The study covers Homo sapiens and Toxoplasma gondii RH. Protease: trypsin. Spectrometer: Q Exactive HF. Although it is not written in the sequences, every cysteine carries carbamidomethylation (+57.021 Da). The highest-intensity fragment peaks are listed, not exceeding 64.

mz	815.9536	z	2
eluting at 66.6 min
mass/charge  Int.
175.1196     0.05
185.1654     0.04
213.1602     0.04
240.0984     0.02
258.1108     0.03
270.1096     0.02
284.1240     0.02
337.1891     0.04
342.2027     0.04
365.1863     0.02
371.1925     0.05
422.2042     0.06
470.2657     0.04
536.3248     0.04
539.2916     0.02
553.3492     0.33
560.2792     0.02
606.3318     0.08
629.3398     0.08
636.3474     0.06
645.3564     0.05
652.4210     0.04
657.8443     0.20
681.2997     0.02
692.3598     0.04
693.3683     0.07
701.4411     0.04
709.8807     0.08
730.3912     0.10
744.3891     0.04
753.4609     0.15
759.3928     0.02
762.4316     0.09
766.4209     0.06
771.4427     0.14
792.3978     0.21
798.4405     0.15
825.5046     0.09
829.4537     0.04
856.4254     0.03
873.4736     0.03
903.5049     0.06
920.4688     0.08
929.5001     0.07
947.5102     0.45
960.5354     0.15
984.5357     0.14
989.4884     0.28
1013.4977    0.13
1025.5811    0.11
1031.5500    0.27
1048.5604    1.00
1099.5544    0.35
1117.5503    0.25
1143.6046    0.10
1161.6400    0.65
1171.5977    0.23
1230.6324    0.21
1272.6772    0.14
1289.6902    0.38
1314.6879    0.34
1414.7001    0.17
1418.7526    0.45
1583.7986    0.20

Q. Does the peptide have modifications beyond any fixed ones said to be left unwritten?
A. Negative.

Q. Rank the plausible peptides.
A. {"VLEQLTGQRPQFSK": "almost certain, 99%"}

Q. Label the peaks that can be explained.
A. 185.1654 is a2, 213.1602 is b2, 240.0984 is internal EQ-H2O, 258.1108 is internal EQ, 342.2027 is b3, 371.1925 is internal LEQ, 470.2657 is b4, 606.3318 is y5, 636.3474 is y11-H2O²⁺, 645.3564 is y11²⁺, 709.8807 is y12²⁺, 762.4316 is y6, 766.4209 is y13²⁺, 873.4736 is y7-NH3, 929.5001 is y8-H2O, 947.5102 is y8, 1025.5811 is b9, 1031.5500 is y9-NH3, 1048.5604 is y9, 1161.6400 is y10, 1272.6772 is y11-NH3, 1289.6902 is y11, 1418.7526 is y12